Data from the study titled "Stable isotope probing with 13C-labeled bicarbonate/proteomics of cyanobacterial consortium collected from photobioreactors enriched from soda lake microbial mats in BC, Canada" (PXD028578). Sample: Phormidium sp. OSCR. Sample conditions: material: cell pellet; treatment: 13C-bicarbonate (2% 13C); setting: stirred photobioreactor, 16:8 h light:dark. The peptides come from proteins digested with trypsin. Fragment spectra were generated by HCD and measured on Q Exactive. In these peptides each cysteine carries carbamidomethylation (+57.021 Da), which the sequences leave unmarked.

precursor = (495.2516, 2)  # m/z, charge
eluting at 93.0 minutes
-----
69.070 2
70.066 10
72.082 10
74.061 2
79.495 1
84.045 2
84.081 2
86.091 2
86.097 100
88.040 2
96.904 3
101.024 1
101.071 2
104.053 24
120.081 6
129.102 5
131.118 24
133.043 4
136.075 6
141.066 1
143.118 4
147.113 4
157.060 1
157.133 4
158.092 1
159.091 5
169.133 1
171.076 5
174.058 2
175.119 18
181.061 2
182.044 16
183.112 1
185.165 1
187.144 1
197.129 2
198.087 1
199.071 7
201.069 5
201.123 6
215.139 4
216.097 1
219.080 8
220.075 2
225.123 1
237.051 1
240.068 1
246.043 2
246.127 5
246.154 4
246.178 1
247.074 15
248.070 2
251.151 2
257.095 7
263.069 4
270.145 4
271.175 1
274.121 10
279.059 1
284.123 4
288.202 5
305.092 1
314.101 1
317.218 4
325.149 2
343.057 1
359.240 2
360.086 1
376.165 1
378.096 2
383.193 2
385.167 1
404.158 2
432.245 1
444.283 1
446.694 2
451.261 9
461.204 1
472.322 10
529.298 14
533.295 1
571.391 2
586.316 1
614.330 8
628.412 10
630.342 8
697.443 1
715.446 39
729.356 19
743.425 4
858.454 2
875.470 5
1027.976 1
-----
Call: MDITPDAVK
How sure: 0.99
Calculated monoisotopic mass: 988.4899 Da | Precursor mass error: -1.3 ppm | Bonds covered: 8 of 8 | Order not fixed by the main ion series: none
Ions assigned: 70.066 is immonium P, 72.082 is immonium V, 74.061 is immonium T, 84.081 is immonium K-NH3, 86.097 is immonium L/I, 88.040 is immonium D, 104.053 is immonium M, 129.102 is y1-H2O, 147.113 is y1, 219.080 is a2, 246.178 is y2, 247.074 is b2, 284.123 is internal PDA, 317.218 is y3, 383.193 is internal PDAV, 432.245 is y4, 461.204 is b4, 529.298 is y5, 630.342 is y6, 743.425 is y7, 858.454 is y8